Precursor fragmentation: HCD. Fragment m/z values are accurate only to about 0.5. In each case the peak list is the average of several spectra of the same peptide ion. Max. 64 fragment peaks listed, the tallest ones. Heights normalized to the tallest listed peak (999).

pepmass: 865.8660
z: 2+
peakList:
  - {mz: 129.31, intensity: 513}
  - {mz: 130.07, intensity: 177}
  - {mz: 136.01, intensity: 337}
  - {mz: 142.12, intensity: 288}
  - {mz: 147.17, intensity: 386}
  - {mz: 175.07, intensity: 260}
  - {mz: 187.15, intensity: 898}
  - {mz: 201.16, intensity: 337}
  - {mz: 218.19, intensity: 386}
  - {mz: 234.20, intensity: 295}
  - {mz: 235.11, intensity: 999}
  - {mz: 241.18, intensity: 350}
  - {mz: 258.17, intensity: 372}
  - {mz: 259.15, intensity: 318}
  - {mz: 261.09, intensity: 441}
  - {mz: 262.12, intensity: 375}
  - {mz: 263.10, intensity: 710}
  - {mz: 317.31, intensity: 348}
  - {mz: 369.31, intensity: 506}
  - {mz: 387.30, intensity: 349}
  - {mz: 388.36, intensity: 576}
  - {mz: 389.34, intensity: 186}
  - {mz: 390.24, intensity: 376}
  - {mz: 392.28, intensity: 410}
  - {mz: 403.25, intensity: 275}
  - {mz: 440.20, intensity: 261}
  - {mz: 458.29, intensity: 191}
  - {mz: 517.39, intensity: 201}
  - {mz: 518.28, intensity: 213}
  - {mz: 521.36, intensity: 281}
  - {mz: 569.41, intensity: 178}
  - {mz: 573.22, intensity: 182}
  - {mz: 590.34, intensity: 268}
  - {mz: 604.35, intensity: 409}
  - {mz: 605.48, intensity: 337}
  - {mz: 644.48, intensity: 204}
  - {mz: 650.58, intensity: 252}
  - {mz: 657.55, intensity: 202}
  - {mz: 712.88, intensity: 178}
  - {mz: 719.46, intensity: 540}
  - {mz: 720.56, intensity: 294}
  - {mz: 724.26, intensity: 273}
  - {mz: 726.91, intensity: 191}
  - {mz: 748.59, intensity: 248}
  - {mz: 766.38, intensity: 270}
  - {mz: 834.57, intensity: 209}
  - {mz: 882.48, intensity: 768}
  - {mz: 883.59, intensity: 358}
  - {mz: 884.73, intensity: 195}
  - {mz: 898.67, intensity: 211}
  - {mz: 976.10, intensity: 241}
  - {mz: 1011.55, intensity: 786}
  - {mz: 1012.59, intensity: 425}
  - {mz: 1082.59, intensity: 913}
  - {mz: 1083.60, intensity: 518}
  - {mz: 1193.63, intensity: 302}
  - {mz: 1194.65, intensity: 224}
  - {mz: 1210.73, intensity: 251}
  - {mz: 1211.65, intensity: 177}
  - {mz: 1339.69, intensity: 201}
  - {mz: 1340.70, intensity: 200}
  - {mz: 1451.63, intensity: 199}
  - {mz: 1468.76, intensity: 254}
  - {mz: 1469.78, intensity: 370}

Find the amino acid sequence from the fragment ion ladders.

Precursor: m/z 865.8660; charge: 2+; neutral mass: 1729.717 Da.

The y series goes from the C-terminus, and its starting value is water plus a proton (19.018):
y1 147.17: +128.15 = K/Q
y2 218.19: +71.02 = A
y3 317.31: +99.12 = V
y4 388.36: +71.05 = A
y5 517.39: +129.03 = E
y6 604.35: +86.96 = S
y7 719.46: +115.11 = D
y8 882.48: +163.02 = Y
y9 1011.55: +129.07 = E
y10 1082.59: +71.04 = A
y11 1210.73: +128.14 = K/Q
y12 1339.69: +128.96 = E
y13 1468.76: +129.07 = E
Subtract the last y ion from the whole peptide (MH+): 261.96 = a gap, perhaps D + F, or D + M(+15.99), or M + M, or V + Y

The b ions, taken from the N-terminus, build up from a proton (1.007):
b2 263.10: +262.09 = a gap, perhaps D + F, or D + M(+15.99), or M + M, or V + Y
b3 392.28: +129.18 = E
b4 521.36: +129.08 = E

Result: <gap 262.09>EE(K/Q)AEYDSEAVA(K/Q), incomplete where a mass is shown.

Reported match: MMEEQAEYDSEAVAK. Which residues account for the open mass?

262.09 Da is MM, whose residues add up to 262.081.
Calculated mass 1729.718 Da; observed 1729.717 Da.

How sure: confident, 99%
Matched peaks:
| m/z | ion |
|---|---|
| 136.01 | imm Y |
| 147.17 | y1 |
| 218.19 | y2 |
| 235.11 | a2 |
| 263.10 | b2 |
| 317.31 | y3 |
| 388.36 | y4 |
| 389.34 | y4 M+1 |
| 392.28 | b3 |
| 517.39 | y5 |
| 521.36 | b4 |
| 604.35 | y6 |
| 719.46 | y7 |
| 720.56 | y7 M+1 |
| 882.48 | y8 |
| 883.59 | y8 M+1 |
| 1011.55 | y9 |
| 1012.59 | y9 M+1 |
| 1082.59 | y10 |
| 1083.60 | y10 M+1 |
| 1210.73 | y11 |
| 1211.65 | y11 M+1 |
| 1339.69 | y12 |
| 1340.70 | y12 M+1 |
| 1451.63 | y13-NH3 |
| 1468.76 | y13 |